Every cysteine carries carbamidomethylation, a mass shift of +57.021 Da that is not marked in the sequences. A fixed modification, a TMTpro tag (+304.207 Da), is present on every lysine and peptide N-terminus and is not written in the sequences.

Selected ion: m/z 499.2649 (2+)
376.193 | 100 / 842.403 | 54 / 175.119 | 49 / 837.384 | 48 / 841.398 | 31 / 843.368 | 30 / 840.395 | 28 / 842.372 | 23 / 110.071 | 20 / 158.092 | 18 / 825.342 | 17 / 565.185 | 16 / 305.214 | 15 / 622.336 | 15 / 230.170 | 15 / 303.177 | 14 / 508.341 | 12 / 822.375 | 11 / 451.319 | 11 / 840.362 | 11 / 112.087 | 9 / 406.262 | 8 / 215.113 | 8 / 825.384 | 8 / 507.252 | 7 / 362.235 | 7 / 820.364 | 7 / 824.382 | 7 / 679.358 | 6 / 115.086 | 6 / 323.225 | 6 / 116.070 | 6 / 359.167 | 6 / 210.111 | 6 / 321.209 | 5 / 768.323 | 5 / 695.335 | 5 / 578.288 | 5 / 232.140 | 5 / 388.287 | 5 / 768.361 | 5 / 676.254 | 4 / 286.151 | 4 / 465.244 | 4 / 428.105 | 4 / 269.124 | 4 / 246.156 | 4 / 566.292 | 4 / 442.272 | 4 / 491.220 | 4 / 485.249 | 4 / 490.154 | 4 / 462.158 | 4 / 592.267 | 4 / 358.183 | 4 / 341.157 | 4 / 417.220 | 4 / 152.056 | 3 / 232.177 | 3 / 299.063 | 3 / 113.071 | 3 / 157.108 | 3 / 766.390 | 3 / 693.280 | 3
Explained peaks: y4+ 376.193; y1+ 175.119; y1-NH3+ 158.092; cleaved tag 305.214; b3+ 622.336; immonium R-NH3 112.087; b1+ 406.262; y2-NH3+ 215.113; b4+ 679.358; y4-NH3+ 359.167; y2+ 232.140; y5+ 491.220; y6+ 592.267; y4-H2O+ 358.183; y1-H2O+ 157.108; b5+ 766.390
Potential peptides:
* TTDGSGR, probability 99%
Chemical formula: C33[13C]7H69N11[15N]2O16 | Monoisotopic mass: 996.5161 Da | Precursor error: -0.8 ppm | Intensity explained: 34% | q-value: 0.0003 | From protein: Glycerophosphodiester phosphodiesterase 1 (Gde1, Q9JL56) | Protein's organism: Mus musculus | Precursor neutral mass: 996.515 Da

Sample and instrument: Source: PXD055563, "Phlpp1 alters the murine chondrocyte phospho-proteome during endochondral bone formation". Source organism: Mus musculus. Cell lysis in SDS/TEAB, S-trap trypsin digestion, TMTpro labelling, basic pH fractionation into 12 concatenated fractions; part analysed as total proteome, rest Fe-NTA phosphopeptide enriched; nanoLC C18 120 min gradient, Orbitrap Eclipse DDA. The sample: material: chondrocytes; extract: total protein (unenriched); fraction: 02. Enzyme used for proteolysis: trypsin.